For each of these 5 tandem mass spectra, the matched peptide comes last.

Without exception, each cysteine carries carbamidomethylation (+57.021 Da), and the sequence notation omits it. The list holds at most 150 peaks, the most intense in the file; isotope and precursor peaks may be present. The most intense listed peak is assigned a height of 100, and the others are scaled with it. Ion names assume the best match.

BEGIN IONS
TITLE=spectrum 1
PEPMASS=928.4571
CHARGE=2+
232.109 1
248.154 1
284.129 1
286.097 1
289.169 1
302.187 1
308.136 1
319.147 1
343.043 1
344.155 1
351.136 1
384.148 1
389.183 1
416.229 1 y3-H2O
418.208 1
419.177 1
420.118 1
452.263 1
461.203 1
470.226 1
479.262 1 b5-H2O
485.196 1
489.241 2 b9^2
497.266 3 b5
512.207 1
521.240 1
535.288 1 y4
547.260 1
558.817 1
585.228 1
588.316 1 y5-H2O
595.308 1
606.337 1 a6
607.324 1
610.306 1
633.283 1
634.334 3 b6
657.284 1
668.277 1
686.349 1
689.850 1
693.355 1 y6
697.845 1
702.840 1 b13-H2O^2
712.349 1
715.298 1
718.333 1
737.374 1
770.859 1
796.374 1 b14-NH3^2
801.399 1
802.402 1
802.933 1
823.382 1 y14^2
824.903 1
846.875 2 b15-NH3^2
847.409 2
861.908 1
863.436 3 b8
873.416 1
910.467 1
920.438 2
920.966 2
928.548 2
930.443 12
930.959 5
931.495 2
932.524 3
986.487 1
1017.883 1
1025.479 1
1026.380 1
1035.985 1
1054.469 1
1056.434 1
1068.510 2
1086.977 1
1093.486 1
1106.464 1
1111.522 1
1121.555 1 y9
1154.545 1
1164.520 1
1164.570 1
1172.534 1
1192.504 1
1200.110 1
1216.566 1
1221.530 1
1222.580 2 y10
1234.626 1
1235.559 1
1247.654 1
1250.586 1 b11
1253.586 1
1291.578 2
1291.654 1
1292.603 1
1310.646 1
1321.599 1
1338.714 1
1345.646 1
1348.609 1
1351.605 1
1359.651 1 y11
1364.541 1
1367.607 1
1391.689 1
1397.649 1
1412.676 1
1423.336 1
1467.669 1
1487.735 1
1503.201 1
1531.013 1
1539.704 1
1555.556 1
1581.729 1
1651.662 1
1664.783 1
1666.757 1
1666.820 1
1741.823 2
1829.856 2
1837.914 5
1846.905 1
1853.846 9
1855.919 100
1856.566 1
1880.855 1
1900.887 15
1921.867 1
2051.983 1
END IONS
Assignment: IPASQHTQNWSATWTK
Posterior probability: 90%
Mods: none
Theoretical neutral mass: 1854.9013 Da
Matched intensity: 10%
Observed mass: 1854.900 Da

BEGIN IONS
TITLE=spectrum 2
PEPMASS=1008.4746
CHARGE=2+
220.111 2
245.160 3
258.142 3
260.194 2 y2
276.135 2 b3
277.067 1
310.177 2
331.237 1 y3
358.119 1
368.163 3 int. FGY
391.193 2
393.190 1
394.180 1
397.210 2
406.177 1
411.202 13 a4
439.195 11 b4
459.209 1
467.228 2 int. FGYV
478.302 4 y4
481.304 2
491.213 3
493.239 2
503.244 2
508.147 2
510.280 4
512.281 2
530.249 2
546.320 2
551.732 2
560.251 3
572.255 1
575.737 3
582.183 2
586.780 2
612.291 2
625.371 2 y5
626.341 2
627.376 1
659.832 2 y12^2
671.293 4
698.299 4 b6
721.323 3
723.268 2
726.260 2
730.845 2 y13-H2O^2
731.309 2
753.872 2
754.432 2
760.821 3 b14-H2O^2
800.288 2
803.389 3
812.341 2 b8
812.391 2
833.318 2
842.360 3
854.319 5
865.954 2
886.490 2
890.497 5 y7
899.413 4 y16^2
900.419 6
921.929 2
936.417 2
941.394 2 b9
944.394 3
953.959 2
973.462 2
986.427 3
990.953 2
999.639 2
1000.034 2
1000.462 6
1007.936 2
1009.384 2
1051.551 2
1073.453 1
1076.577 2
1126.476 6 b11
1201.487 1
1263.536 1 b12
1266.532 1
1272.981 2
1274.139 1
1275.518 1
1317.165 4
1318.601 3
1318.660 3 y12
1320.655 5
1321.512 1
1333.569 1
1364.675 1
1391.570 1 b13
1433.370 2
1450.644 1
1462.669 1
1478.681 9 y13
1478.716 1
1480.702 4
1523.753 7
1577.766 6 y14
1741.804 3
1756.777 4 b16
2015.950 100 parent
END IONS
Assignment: AFGYVCGGEGQHQFFAIK
Posterior probability: 99%
Mods: only the fixed ones
Theoretical neutral mass: 2014.9360 Da
Matched intensity: 52%
Observed mass: 2014.935 Da

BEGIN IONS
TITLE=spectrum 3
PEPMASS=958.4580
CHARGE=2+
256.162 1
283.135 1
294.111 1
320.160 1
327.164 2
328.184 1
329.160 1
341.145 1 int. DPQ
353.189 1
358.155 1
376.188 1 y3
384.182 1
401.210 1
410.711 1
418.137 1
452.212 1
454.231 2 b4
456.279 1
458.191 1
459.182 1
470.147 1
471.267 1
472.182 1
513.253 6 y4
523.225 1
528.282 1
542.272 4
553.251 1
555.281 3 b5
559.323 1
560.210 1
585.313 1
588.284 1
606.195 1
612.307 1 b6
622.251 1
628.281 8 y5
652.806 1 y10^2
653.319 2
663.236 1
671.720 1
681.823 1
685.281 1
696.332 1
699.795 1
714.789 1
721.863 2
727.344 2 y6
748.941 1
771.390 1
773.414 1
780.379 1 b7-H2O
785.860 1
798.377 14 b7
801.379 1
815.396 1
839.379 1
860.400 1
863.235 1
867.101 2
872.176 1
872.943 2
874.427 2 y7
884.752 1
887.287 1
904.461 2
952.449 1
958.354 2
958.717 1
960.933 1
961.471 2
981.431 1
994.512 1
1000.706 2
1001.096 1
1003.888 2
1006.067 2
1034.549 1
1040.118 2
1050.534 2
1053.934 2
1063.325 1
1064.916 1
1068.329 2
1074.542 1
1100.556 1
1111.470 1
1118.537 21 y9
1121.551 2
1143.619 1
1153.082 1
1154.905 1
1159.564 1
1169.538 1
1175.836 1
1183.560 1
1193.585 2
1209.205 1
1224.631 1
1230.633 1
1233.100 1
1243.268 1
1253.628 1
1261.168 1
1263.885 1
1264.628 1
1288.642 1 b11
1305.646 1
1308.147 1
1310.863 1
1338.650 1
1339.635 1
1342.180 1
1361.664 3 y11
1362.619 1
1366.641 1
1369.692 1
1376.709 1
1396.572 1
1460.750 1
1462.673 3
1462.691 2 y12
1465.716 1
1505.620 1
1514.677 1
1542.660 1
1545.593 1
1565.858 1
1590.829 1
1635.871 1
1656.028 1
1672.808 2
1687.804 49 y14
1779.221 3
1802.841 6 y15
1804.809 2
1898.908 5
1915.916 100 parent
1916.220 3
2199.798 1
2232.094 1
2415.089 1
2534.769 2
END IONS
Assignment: IDPQTGWPFFVDHNSR
Posterior probability: 99%
Mods: none
Theoretical neutral mass: 1914.9013 Da
Matched intensity: 60%
Observed mass: 1914.901 Da

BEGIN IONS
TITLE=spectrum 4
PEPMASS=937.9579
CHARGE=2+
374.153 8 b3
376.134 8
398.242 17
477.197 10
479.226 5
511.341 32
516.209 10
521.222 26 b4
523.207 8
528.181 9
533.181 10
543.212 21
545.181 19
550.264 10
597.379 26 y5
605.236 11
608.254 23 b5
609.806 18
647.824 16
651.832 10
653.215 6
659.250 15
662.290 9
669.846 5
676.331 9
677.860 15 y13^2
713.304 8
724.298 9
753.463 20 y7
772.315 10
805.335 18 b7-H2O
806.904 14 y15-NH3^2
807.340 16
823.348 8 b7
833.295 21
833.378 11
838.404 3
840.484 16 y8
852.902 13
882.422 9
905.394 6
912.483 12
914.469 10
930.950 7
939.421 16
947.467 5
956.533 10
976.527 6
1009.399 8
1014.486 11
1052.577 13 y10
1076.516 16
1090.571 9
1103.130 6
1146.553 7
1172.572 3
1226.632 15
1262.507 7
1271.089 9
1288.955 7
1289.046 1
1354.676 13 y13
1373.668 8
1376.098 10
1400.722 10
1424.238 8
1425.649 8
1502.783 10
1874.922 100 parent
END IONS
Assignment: NMQFSNTPDSGVSLLHK
Posterior probability: 90%
Mods: none
Theoretical neutral mass: 1873.8992 Da
Matched intensity: 34%
Observed mass: 1873.901 Da

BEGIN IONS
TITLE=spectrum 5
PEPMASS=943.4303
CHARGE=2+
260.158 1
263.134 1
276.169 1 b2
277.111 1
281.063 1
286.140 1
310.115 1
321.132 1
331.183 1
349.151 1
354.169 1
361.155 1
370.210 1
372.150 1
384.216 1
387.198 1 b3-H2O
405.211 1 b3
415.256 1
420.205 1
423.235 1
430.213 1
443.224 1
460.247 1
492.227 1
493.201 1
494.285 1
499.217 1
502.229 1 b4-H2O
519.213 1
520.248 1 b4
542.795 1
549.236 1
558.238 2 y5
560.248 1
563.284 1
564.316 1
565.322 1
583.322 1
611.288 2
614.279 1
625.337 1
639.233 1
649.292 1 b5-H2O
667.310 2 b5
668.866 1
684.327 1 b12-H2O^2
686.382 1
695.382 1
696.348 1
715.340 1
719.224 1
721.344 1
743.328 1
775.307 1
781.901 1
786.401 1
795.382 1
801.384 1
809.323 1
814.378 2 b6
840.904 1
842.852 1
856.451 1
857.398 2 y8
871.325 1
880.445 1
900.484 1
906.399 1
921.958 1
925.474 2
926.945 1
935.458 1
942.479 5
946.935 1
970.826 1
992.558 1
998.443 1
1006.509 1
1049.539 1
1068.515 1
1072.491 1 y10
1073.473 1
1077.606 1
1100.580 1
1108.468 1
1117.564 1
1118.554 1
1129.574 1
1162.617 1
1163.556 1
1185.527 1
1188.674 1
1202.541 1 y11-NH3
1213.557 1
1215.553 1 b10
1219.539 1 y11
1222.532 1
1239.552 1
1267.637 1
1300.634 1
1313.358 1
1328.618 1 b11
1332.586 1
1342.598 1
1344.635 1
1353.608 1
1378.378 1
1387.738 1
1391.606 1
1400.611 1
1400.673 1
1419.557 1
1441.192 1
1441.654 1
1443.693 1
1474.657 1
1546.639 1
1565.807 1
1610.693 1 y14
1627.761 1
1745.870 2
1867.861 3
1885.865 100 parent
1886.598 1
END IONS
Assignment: FKEDFFQSGEIGGHCK
Posterior probability: 90%
Mods: only the fixed ones
Theoretical neutral mass: 1884.8465 Da
Matched intensity: 60%
Observed mass: 1884.846 Da

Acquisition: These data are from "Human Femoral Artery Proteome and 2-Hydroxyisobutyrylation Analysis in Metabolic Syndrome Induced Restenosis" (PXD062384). Material from Homo sapiens was analysed. The enzyme used for digestion was trypsin. Spectra from timsTOF Pro. Peaks come from MaxQuant's processed lists, in which most multiply charged fragments are given as 1+.